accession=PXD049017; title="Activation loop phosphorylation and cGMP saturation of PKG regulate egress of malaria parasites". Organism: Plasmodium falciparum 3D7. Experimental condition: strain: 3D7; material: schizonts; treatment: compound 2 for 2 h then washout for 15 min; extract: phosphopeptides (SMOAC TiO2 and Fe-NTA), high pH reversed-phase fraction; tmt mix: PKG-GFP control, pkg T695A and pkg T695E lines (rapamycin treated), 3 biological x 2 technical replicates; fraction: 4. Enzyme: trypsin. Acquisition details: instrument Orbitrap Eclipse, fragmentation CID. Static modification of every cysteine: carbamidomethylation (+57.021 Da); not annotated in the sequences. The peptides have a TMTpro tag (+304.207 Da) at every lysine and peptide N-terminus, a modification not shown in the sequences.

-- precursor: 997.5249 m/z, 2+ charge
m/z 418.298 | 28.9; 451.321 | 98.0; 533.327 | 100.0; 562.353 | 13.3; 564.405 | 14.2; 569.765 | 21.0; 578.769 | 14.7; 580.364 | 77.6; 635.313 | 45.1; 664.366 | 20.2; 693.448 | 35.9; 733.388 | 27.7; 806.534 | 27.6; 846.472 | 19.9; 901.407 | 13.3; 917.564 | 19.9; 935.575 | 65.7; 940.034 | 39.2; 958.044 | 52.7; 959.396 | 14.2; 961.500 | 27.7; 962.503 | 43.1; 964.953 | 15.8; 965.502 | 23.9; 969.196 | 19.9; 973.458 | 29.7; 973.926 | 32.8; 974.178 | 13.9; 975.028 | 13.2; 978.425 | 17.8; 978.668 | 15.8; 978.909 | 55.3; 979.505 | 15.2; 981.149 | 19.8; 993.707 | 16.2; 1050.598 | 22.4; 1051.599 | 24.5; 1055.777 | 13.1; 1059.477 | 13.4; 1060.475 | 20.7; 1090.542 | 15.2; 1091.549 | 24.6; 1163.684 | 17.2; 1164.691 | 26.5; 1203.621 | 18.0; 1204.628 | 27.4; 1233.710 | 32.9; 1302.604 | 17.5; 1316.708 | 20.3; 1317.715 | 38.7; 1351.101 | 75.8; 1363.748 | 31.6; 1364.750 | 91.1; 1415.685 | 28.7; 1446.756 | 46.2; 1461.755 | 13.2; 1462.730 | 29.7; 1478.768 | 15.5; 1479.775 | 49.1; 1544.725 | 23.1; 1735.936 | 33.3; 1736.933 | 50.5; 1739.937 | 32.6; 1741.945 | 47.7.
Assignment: IDMS(+79.97)LDELIEK (prob. 99%)
Mods: phosphorylation on S4 | Cleavages seen: 10 of 10 | Species: Plasmodium falciparum | Order taken from the database: none
Peak labels:
| m/z | ion |
|---|---|
| 418.298 | b1 |
| 451.321 | y1 |
| 533.327 | b2 |
| 562.353 | y2-18 |
| 580.364 | y2 |
| 664.366 | b3 |
| 693.448 | y3 |
| 733.388 | b4-98 |
| 806.534 | y4 |
| 846.472 | b5-98 |
| 917.564 | y5-18 |
| 935.575 | y5 |
| 961.500 | b6-98 |
| 1050.598 | y6 |
| 1051.599 | y6 13C |
| 1059.477 | b6 |
| 1090.542 | b7-98 |
| 1163.684 | y7 |
| 1203.621 | b8-98 |
| 1316.708 | b9-98 |
| 1363.748 | y9-98 |
| 1478.768 | y10-98 |